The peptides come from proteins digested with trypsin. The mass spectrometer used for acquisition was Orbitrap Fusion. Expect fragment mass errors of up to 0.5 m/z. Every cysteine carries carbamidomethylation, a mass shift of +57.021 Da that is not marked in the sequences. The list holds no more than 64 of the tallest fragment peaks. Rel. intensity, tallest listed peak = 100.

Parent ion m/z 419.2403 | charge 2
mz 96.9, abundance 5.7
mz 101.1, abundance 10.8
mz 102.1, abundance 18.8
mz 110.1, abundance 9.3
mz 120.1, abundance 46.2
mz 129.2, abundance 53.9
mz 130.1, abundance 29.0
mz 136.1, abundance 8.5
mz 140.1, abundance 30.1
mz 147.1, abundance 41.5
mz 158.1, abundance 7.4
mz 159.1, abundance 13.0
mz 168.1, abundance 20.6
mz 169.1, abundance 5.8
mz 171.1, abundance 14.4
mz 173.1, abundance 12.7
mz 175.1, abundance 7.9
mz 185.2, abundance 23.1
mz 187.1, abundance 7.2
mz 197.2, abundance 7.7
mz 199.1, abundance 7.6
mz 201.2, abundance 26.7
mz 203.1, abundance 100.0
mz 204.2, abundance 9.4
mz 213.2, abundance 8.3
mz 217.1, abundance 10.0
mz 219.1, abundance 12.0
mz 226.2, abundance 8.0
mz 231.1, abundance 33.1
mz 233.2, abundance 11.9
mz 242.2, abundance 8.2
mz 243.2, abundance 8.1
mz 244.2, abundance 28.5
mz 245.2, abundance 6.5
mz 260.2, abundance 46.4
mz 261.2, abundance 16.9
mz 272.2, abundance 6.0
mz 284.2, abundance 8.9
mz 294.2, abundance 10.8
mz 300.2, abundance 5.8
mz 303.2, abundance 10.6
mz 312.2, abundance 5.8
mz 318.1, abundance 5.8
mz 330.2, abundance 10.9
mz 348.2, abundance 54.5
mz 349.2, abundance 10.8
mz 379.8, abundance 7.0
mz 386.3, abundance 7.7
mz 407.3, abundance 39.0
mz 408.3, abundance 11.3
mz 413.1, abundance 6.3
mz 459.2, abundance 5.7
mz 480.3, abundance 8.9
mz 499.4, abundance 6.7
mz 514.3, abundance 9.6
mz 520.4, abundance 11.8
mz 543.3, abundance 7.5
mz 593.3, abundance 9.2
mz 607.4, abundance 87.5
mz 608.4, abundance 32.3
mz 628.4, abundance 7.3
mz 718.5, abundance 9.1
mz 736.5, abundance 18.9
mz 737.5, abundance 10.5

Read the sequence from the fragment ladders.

Converting the precursor at m/z 419.2403 (2+) to neutral mass gives 836.466 Da.

The y series is read from the C-terminus and starts from water plus a proton (19.018):
y1 147.1: +128.1 = K/Q
y2 260.2: +113.1 = L/I
y3 407.3: +147.1 = F
y4 520.4: +113.1 = L/I
y5 607.4: +87.0 = S
y6 736.5: +129.1 = E
From the final y ion to the full peptide (MH+): 101.0 = T

b series, read from the N-terminus, beginning at a proton (1.007):
b2 231.1: +230.1 = tentatively D + D, or E + T, or M + V, order unknown
b3 318.1: +87.0 = S

The spectrum matches TESLFLK, whose calculated mass is 836.464 Da. The masses do not tell L from I or K from Q, so that choice is not read from the ladders.

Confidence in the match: 99%
Annotated peaks: {"y_1 +K": 147.1, "y_2 +L": 260.2, "y_3 +F": 407.3, "y_4 +L": 520.4, "y_5 +S": 607.4, "y_6 +E": 736.5, "b_2 +TE": 231.1, "b_3 +S": 318.1, "y_1-H2O": 129.2, "y_2-H2O": 242.2, "y_6-H2O": 718.5, "b_2-H2O": 213.2, "b_3-H2O": 300.2, "a_2": 203.1, "immonium F": 120.1, "y_3 13C": 408.3, "y_5 13C": 608.4, "y_6 13C": 737.5}